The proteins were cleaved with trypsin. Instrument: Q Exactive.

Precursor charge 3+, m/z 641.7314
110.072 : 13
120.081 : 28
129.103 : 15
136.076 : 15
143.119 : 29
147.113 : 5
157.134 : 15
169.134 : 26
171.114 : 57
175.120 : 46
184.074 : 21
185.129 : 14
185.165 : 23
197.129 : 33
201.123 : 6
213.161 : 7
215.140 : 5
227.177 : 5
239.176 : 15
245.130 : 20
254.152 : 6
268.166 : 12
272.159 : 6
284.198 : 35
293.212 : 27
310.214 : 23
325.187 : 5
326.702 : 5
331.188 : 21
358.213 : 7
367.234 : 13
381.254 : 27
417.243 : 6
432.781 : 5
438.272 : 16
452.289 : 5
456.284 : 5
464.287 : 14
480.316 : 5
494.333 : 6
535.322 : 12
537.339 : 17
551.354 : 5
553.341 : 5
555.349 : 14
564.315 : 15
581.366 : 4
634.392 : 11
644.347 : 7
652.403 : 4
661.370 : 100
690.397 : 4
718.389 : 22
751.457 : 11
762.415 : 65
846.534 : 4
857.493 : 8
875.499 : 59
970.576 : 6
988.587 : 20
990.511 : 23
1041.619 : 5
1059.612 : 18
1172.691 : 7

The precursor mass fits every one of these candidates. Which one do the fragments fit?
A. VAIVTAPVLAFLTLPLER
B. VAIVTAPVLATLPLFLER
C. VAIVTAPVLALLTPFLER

VAIVTAPVLALLTPFLER, choice C. Ion types: b and y; matched: 10 for A, 11 for B and 15 for C.

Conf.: 99%
Explained peaks: 120.081 = Imm-F; 143.119 = a2; 157.134 = int(AI-CO); 169.134 = int(PV-CO); 171.114 = b2; 175.120 = y1; 185.129 = int(AI); 185.165 = int(IV-CO); 197.129 = int(PV); 201.123 = int(VT); 213.161 = int(IV); 215.140 = int(LT); 227.177 = int(LL); 245.130 = int(PF); 254.152 = int(VTA-H2O); 268.166 = int(APV); 272.159 = int(VTA); 284.198 = b3; 310.214 = int(PVL); 331.188 = y5++; 358.213 = int(PFL); 417.243 = y3; 494.333 = int(PVLAL); 537.339 = b6-H2O; 555.349 = b6; 564.315 = y4; 634.392 = b7-H2O; 644.347 = y5-NH3; 652.403 = b7; 661.370 = y5; 751.457 = b8; 762.415 = y6; 846.534 = b9-H2O; 857.493 = y7-H2O; 875.499 = y7; 970.576 = y8-H2O; 988.587 = y8; 1041.619 = y9-H2O; 1059.612 = y9; 1172.691 = y10